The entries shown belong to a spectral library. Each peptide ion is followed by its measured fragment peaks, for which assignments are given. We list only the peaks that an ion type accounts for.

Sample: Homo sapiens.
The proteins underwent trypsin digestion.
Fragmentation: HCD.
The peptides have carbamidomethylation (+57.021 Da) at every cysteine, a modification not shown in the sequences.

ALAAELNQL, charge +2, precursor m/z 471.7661
101.071  9% imm Q
102.055  7% imm E
115.087  4% int(AA-CO)
132.102  14% y_1
143.081  12% int(AA)
157.133  100% a_2
185.128  52% b_2
201.087  6% int(AE)
228.134  6% int(LN)
228.170  3% a_3
242.149  15% y_2-H2O
243.108  8% int(NQ)
243.134  13% y_2-NH3
256.165  23% b_3
260.160  7% y_2
272.124  16% int(AAE)
314.170  3% int(AEL)
327.201  7% b_4
356.192  7% y_3-H2O
357.177  14% y_3-NH3
374.204  5% y_3
385.207  7% int(LAAE)
428.248  4% a_5
456.245  12% b_5
569.328  4% b_6
666.345  3% b_7-NH3
Probability correct: 0.99

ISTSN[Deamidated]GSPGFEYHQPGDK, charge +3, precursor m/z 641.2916
101.071  7% imm Q
102.055  11% imm E
110.071  36% imm H
120.081  11% imm F
129.102  42% y_1-H2O
130.086  23% y_1-NH3
136.076  62% imm Y
145.061  6% int(GS)
147.113  32% y_1
155.082  14% int(PG)
157.097  6% int(SP-CO)
161.092  14% int(ST-CO)
171.076  16% int(ST-H2O)
173.128  35% a_2
183.113  8% b_2-H2O
185.092  6% int(SP)
189.087  18% int(ST)
201.123  32% b_2
284.160  19% b_3-H2O
319.161  6% y_3
416.213  70% y_4
526.262  7% y_5-H2O
527.248  13% y_5-NH3
544.272  12% y_5
589.271  6% y_10++
637.794  100% y_11++
681.322  19% y_6
709.815  16% y_13++
710.318  18% y_13++ 13C
758.324  6% y_14-H2O++
767.331  22% y_14++
801.850  7% y_15-H2O++
810.850  23% y_15++
844.399  17% y_7
861.370  17% y_16++
904.881  18% y_17++
973.429  12% y_8
1120.499  6% y_9
1177.516  10% y_10
1274.577  43% y_11
Probability correct: 0.95

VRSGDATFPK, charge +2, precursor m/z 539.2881
101.108  3% imm K
120.081  30% imm F
129.102  34% y_1-H2O
130.086  10% y_1-NH3
147.112  25% y_1
226.155  20% y_2-H2O
227.139  2% y_2-NH3
239.150  6% b_2-NH3
244.165  100% y_2
245.127  2% int(FP)
256.176  3% b_2
344.176  1% b_7++
391.235  6% y_3
515.256  16% b_5
530.774  4% precursor-NH3++
545.305  1% y_5-H2O
563.321  5% y_5
586.300  7% b_6
659.344  3% a_7
669.332  11% b_7-H2O
687.343  24% b_7
806.414  53% a_8
816.399  4% b_8-H2O
822.399  4% y_8
834.408  57% b_8
Probability correct: 0.99

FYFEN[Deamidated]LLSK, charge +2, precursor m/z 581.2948
102.055  7% imm E
120.081  100% imm F
129.102  13% y_1-H2O
130.086  5% y_1-NH3
136.076  71% imm Y
147.112  15% y_1
173.128  17% int(LS-CO)
183.113  3% int(LS-H2O)
201.123  11% int(LS)
229.118  4% int(N[Deamidated]L)
234.144  10% y_2
277.118  5% int(FE)
283.143  79% a_2
311.138  12% b_2
347.228  8% y_3
460.312  16% y_4
575.338  19% y_5
686.369  7% y_6-H2O
704.380  11% y_6
851.448  38% y_7
1014.506  9% y_8
Probability correct: 0.99

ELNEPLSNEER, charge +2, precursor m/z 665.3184
102.055  5% a_1
175.119  6% y_1
183.149  5% int(PL-CO)
211.145  3% int(PL)
215.139  24% a_2
216.098  6% int(NE-CO)
225.123  12% b_2-H2O
226.082  11% int(NE-H2O)
228.135  2% int(LN)
243.134  10% b_2
244.093  18% int(NE)
304.162  5% y_2
339.166  24% b_3-H2O
340.151  2% b_3-NH3
341.145  3% int(NEP)
357.177  8% b_3
422.711  16% y_7++
433.205  2% y_3
468.209  4% b_4-H2O
486.218  3% b_4
541.264  1% int(PLSNE)
547.248  6% y_4
634.279  21% y_5
747.363  10% y_6
826.406  2% y_7-H2O
827.388  4% y_7-NH3
844.415  100% y_7
955.448  3% y_8-H2O
973.458  13% y_8
1070.475  2% y_9-NH3
1087.501  18% y_9
Probability correct: 0.99

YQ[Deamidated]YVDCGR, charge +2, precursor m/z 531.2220
112.087  2% imm R-NH3
136.076  100% imm Y
157.109  2% y_1-H2O
158.092  5% y_1-NH3
175.119  14% y_1
215.114  4% y_2-NH3
232.141  3% y_2
235.144  9% int(YV-CO)
263.139  3% int(YV)
265.118  53% a_2
276.064  2% int(DC)
293.113  33% b_2
375.144  3% y_3-NH3
392.171  34% y_3
456.176  2% b_3
490.174  2% y_4-NH3
507.198  28% y_4
606.267  24% y_5
752.303  3% y_6-NH3
769.329  68% y_6
880.357  5% y_7-H2O
898.371  15% y_7
Probability correct: 0.99